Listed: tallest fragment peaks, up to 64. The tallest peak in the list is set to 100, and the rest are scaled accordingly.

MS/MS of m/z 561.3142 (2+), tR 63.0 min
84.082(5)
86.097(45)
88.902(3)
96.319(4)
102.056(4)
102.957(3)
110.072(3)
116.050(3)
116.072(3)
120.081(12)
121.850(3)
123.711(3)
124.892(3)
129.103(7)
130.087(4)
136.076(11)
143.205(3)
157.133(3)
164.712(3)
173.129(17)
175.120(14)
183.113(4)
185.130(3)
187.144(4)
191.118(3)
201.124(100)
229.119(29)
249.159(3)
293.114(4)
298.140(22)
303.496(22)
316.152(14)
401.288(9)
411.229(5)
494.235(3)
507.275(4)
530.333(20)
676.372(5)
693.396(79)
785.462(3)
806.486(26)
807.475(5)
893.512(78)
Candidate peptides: {"DLSIYELLR": "99%"}
Modified residues: none; Chemical formula: C51H84N12O16; Error: +0.9 ppm; Backbone bonds with an ion: 6 of 8; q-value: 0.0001; Source protein: TBC1 domain family member 13 (GAPsec, Q95TT8); Residues: 305-313; Taxon: Drosophila melanogaster; Observed mass: 1120.614 Da; Order taken from the database: D1-L2
Peak annotations:
m/z 86.097: Imm-L/I
m/z 102.056: Imm-E
m/z 136.076: Imm-Y
m/z 175.120: y1+
m/z 201.124: a2+
m/z 229.119: b2+
m/z 293.114: internal YE
m/z 298.140: b3-H2O+
m/z 316.152: b3+
m/z 401.288: y3+
m/z 411.229: b4-H2O+
m/z 530.333: y4+
m/z 676.372: y5-NH3+
m/z 693.396: y5+
m/z 806.486: y6+
m/z 893.512: y7+

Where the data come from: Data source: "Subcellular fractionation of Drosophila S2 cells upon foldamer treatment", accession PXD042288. Taxonomy: Drosophila melanogaster. Enzyme used for proteolysis: trypsin. Note that the data were acquired on Q Exactive HF with HCD fragmentation.